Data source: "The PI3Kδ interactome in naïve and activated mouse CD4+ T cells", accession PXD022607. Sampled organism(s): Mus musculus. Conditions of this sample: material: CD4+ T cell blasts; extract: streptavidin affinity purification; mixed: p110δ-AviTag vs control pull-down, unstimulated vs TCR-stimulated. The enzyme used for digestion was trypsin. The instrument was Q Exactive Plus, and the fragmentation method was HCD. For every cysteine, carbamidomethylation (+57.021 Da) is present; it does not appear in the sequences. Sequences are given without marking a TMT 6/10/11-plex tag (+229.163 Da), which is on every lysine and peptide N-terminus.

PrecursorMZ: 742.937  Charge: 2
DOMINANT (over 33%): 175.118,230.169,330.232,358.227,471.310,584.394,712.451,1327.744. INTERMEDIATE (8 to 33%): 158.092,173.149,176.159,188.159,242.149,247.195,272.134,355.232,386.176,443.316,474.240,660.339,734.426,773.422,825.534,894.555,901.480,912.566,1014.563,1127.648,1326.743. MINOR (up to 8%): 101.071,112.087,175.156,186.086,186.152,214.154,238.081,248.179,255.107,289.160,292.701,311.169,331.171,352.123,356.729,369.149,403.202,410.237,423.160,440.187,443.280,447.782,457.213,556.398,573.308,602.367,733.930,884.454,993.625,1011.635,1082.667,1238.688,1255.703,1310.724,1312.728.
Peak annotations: 175.118 y1 +R; 289.160 y2 +N; 403.202 y3 +N; 474.240 y4 +A; 573.308 y5 +V; 660.339 y6 +S; 773.422 y7 +L; 901.480 y8 +Q; 1014.563 y9 +I; 1127.648 y10 +L; 358.227 b1 +Q; 471.310 b2 +L; 584.394 b3 +I; 712.451 b4 +Q; 825.534 b5 +L; 912.566 b6 +S; 1011.635 b7 +V; 1082.667 b8 +A; 158.092 y1-NH3; 272.134 y2-NH3; 386.176 y3-NH3; 457.213 y4-NH3; 884.454 y8-NH3; 894.555 b6-H2O; 993.625 b7-H2O; 330.232 a1; 443.316 a2; 556.398 a3; 733.930 precursor-H2O^2; 734.426 precursor-NH3^2; 186.086 int. AN; 214.154 int. IQ-CO; 242.149 int. IQ; 355.232 int. LIQ; 101.071 imm(Q); 112.087 imm(R-NH3); 230.169 cleaved tag
Interpretation: QLIQLSVANNR
P(correct): 0.99
Other possibilities: none found
Mods: only the fixed ones; Chemical formula: C61[13C]4H114N19[15N]O19; Matched intensity: 78%; Cleavages seen: 10 of 10; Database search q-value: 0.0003; Neutral mass: 1483.859 Da